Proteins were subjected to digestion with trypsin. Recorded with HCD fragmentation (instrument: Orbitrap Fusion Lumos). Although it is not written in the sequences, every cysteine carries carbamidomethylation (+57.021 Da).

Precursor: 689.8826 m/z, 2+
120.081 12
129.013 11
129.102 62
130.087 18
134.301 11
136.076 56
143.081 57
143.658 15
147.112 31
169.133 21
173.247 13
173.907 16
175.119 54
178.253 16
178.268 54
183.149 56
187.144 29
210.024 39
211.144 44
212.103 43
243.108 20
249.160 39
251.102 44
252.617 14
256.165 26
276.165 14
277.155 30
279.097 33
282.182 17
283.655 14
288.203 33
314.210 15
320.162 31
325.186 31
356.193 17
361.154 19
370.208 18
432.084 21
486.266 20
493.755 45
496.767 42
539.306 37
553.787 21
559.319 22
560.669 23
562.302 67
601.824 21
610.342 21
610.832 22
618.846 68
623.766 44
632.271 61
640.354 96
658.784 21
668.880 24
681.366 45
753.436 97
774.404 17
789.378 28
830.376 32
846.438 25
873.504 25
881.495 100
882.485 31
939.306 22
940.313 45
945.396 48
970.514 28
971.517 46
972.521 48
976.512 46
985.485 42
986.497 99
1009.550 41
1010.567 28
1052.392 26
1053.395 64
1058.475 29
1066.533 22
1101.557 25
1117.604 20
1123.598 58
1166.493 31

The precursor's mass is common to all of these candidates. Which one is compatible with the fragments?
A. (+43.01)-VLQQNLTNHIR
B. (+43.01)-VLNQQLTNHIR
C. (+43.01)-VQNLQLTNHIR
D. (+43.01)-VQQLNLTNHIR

Option B: (+43.01)-VLNQQLTNHIR.

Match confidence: 0.90
Assigned peaks: [(143.081, "b1"), (175.119, "y1"), (256.165, "b2"), (288.203, "y2"), (356.193, "internal LNQ"), (370.208, "b3"), (496.767, "y8-NH3++"), (539.306, "y4"), (553.787, "y9-NH3++"), (562.302, "y9++"), (618.846, "y10++"), (640.354, "y5"), (681.366, "parent-NH3++"), (753.436, "y6"), (881.495, "y7"), (1009.550, "y8"), (1123.598, "y9")]